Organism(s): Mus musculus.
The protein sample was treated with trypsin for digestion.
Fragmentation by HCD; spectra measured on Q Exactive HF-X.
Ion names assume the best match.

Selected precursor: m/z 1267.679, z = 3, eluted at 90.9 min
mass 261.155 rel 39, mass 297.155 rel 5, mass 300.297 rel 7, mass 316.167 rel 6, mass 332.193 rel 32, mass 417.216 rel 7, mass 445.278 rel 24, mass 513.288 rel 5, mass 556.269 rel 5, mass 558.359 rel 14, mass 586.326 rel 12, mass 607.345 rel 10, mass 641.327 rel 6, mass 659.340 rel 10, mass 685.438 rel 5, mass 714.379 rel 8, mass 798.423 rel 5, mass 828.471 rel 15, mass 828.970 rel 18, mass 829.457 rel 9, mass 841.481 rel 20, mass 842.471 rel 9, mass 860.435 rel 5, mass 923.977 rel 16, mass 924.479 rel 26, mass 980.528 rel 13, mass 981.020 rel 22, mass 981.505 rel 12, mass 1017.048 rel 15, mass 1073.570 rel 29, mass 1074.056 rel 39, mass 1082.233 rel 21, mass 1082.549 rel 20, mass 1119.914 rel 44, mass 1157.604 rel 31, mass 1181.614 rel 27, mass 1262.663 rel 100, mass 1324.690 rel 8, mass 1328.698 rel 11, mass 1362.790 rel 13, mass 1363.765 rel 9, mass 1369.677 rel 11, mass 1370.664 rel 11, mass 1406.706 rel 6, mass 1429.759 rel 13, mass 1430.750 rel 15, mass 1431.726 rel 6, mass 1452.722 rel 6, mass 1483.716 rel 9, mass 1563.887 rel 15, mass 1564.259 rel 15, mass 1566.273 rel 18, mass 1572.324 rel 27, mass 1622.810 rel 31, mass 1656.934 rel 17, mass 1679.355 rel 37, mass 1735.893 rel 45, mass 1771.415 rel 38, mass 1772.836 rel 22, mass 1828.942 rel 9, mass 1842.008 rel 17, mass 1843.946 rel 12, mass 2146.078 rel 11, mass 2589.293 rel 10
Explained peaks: 261.16 is y2, 316.17 is b3, 332.19 is y3, 417.22 is b4, 445.28 is y4, 558.36 is y5, 607.35 is y10++, 641.33 is b6-H2O, 659.34 is b6, 798.42 is b14++, 828.47 is y14++, 828.97 is y14++ isotope, 923.98 is b16++, 924.48 is b16++ isotope, 980.53 is b17++, 1073.57 is b19++, 1328.70 is y11, 1369.68 is b12, 1429.76 is y12, 1430.75 is y12 isotope, 1828.94 is b16-H2O, 1842.01 is y16, 2146.08 is b19
ID: MLATLEPEQRAEIINHLADLLTDQREEILLANK
Match probability: 90%
Mods: none | Elemental formula: C165H278N46O54S | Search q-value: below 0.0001 | Source protein: Delta-1-pyrroline-5-carboxylate synthase (Aldh18a1, Q9Z110) | Protein positions: 376-408 | Organism: Mus musculus | Observed mass: 3800.015 Da | Residues whose order the peaks leave open: M1-A3, L5-E6, P7-E12, N15-H16, A18-D19, Q24-I28, N32-K33